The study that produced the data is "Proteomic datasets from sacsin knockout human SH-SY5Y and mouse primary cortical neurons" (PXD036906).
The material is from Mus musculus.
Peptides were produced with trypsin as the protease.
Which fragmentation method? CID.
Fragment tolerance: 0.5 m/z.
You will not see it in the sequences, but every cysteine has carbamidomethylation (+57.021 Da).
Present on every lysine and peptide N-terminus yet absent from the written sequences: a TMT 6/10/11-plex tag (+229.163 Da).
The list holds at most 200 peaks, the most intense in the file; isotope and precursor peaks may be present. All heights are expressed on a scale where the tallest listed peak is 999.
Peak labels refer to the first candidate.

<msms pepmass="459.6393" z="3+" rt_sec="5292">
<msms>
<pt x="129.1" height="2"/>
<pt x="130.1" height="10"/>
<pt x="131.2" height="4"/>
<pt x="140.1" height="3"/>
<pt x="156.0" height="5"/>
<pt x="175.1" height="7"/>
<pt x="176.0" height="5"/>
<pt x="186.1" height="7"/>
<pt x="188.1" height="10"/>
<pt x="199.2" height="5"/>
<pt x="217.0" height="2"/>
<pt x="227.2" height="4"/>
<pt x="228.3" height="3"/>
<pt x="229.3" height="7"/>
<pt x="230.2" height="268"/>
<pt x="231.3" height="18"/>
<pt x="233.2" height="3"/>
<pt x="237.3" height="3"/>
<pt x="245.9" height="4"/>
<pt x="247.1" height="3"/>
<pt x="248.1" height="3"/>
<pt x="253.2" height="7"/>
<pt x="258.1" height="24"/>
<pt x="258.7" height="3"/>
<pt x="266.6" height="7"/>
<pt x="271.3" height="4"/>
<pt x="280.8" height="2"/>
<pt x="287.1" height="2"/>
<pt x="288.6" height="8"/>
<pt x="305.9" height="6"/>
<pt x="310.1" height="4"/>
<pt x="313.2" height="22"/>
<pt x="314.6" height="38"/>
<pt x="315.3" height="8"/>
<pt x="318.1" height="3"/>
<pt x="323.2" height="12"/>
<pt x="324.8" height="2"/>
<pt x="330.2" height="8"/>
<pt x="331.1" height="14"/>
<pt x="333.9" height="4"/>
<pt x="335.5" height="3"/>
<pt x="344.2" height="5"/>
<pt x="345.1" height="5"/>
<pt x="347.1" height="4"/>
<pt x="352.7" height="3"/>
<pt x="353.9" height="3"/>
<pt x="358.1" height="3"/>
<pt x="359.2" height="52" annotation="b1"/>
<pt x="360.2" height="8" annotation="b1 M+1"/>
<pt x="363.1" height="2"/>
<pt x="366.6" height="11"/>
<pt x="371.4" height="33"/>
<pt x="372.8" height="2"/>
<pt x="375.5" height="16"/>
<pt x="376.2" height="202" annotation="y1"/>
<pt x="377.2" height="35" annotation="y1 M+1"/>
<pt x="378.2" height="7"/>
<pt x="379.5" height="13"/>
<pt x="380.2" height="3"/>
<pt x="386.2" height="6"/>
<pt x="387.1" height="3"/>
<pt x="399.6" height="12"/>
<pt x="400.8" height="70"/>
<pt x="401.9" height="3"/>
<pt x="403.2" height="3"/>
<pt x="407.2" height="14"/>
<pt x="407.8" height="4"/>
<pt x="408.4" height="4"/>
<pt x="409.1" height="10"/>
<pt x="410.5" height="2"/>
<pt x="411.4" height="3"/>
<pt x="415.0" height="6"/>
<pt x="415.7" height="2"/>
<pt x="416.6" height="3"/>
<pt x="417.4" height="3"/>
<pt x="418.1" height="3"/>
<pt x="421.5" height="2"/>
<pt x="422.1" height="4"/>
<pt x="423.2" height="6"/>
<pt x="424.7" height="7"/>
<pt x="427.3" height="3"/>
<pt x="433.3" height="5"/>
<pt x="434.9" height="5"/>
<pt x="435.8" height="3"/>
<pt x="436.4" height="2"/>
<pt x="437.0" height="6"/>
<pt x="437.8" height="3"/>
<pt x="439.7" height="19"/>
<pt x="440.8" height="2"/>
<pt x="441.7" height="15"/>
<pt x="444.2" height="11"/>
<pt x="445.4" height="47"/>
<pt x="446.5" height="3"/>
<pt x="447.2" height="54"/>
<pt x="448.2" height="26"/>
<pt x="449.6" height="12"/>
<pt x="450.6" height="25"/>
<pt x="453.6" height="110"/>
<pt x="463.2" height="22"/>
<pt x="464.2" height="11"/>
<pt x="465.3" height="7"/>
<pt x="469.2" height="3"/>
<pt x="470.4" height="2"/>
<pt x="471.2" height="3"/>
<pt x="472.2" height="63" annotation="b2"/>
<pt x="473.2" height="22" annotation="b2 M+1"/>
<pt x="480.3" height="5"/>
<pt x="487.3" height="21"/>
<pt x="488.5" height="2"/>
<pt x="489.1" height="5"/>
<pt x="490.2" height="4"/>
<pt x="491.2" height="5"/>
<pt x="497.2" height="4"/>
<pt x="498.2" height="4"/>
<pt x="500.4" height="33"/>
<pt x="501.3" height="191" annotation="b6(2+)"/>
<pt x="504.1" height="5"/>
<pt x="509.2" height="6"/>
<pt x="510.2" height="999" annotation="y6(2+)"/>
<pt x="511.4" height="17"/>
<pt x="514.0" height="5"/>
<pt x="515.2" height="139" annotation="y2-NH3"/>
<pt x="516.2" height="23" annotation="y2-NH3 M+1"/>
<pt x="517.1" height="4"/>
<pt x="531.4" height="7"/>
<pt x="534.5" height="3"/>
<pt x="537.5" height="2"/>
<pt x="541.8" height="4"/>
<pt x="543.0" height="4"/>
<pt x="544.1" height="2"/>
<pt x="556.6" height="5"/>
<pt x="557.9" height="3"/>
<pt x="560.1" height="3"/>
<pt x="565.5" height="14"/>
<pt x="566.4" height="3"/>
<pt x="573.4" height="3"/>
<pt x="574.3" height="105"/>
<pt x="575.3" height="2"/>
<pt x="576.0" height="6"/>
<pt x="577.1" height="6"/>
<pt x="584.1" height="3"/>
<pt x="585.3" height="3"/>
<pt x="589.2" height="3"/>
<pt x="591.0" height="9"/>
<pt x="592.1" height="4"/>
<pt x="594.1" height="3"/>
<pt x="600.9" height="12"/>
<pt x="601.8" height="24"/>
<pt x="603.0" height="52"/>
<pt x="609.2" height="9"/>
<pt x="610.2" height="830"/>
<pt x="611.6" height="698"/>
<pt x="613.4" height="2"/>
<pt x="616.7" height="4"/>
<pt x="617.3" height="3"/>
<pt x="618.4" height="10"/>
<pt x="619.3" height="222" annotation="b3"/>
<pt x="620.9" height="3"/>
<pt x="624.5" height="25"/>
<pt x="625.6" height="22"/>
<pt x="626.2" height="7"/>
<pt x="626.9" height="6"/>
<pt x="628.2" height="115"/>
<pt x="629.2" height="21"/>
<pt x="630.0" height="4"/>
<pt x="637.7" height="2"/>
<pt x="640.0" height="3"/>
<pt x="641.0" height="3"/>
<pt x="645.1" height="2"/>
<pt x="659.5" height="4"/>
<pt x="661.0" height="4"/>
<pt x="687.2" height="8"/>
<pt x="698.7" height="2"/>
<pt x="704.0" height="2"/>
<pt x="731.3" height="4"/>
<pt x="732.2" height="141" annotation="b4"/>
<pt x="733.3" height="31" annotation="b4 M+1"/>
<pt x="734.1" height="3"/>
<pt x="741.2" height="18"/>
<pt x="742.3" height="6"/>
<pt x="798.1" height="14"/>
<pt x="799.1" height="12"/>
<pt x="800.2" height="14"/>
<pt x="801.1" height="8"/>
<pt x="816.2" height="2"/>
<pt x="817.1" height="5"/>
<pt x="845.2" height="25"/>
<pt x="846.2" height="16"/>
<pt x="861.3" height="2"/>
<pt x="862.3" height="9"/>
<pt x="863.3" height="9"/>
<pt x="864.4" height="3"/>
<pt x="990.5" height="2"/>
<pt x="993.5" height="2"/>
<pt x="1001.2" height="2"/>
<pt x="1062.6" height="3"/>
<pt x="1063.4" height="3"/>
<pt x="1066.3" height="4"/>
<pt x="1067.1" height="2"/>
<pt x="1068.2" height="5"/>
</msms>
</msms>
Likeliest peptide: ELFLLRK
Confidence in the match: 99%
Mods: only the fixed ones; Chemical formula: C60[13C]8H115N13[15N]2O14; Calculated monoisotopic mass: 1375.8957 Da; Error: +0.3 ppm; Matched intensity: 37%; Backbone bonds with an ion: 5 of 6; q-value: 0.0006; Neutral mass: 1375.896 Da